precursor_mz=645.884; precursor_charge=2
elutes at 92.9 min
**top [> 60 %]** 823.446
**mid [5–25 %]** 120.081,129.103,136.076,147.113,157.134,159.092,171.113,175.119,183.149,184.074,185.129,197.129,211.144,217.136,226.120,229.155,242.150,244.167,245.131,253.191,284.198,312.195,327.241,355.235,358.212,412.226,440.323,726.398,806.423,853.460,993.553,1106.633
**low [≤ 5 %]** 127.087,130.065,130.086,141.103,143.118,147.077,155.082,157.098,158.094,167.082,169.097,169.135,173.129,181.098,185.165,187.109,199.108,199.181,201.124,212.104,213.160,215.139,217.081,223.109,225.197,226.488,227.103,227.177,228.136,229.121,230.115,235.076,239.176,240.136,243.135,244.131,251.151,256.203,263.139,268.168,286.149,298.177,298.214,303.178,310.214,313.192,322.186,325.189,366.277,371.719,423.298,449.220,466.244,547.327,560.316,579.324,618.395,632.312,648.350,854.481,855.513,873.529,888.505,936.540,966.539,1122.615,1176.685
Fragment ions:
| m/z | ion |
|---|---|
| 175.119 | y1 +R |
| 303.178 | y2 +Q |
| 466.244 | y3 +Y |
| 579.324 | y4 +L |
| 726.398 | y5 +F |
| 823.446 | y6 +P |
| 412.226 | y6^2 |
| 936.540 | y7 +I |
| 993.553 | y8 +G |
| 1106.633 | y9 +L |
| 185.129 | b2 +AL |
| 298.214 | b3 +L |
| 355.235 | b4 +G |
| 158.094 | y1-NH3 |
| 286.149 | y2-NH3 |
| 449.220 | y3-NH3 |
| 806.423 | y6-NH3 |
| 157.134 | a2 |
| 327.241 | a4 |
| 143.118 | int(LG-CO) |
| 171.113 | int(LG) |
| 183.149 | int(IP-CO) |
| 199.181 | int(LL-CO) |
| 211.144 | int(IP) |
| 217.136 | int(PF-CO) |
| 227.177 | int(LL) |
| 245.131 | int(PF) |
| 268.168 | int(GIP) |
| 284.198 | int(LLG) |
| 358.212 | int(IPF) |
| 120.081 | imm. F |
| 136.076 | imm. Y |
Leading candidate: ALLGIPFLYQR
Est. probability: 99%
Modified residues: none; Molecular formula: C63H99N15O14; Explained intensity: 60%; Bonds covered: 9 of 10

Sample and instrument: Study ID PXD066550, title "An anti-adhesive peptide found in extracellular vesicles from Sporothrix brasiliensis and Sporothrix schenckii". The sample under study is from Sporothrix sp. Digestion enzyme: trypsin. Acquisition: HCD on Orbitrap Exploris 480.